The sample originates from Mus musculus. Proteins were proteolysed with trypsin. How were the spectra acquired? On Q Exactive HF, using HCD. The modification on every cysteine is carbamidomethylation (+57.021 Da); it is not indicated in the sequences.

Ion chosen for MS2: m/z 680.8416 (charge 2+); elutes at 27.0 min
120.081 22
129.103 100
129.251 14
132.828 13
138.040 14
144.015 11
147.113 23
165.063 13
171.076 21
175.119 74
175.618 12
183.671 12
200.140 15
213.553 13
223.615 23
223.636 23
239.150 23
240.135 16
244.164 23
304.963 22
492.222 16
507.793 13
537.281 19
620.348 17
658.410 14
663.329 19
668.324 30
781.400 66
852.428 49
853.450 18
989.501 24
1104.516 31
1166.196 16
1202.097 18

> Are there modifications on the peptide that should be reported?
Nope.

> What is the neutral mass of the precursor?
Using (m/z − 1.00728) × 2, the mass is 1359.669 Da.

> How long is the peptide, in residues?
It contains 11 residues.

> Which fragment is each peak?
{"175.119": "y1 +R", "537.281": "y4 +TNF", "668.324": "y5 +M", "781.400": "y6 +L", "852.428": "y7 +A", "989.501": "y8 +H", "1104.516": "y9 +D", "239.150": "b2-H2O", "240.135": "b2-NH3", "492.222": "b4-NH3", "120.081": "imm. F"}

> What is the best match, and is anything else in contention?
QKDHALMTNFR (high, 99%)